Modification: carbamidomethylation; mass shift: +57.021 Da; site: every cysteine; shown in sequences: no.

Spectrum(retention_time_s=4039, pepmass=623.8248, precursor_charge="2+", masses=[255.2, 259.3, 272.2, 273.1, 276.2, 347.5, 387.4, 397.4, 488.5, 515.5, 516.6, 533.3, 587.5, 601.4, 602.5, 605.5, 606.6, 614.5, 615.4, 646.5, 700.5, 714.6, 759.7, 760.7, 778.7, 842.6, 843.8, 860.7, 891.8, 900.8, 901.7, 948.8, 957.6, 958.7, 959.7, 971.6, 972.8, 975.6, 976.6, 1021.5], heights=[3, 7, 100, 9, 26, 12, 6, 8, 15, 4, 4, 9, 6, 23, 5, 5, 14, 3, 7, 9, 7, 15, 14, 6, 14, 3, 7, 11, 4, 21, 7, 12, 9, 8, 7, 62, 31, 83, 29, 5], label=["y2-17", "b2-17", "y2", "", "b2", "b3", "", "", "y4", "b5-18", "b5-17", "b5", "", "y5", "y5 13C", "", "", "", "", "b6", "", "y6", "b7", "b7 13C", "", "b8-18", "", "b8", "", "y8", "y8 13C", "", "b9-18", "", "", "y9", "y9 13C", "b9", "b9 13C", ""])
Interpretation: FQAGELLTDPR, 99%
Calculated monoisotopic mass: 1245.6354 Da
Mass error: -0.2 ppm
Explained intensity: 81%
Backbone bonds with an ion: 7 of 10
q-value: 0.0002
Protein: Phasin family protein (MXAN_3079, Q1D7U1)
Protein positions: 86-96
Organism: Myxococcus xanthus
Observed mass: 1245.635 Da
Residues the ladder does not order: F1-Q2, G4-E5, P10-R11

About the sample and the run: This one is from Myxococcus xanthus DK 1622. Colony cells at interaction zone scraped from CTT agar, sonicated in PBS, reduced/alkylated, filter desalted, trypsin in-solution digest, ZipTip C18; nano-LC C18 (Reprosil) 120 min gradient, LTQ Orbitrap Velos Pro, DDA top10 CID. Experimental condition: strain: DK1622; material: colony cells from interaction zone; medium: CTT agar (1.5%); pairing: wild type with wild type (non-boundary); genotype: wild type. Protein digestion was performed with trypsin. The peptide ions were fragmented by CID; the mass spectrometer was LTQ Orbitrap Velos. Fragment tolerance: 0.5 m/z.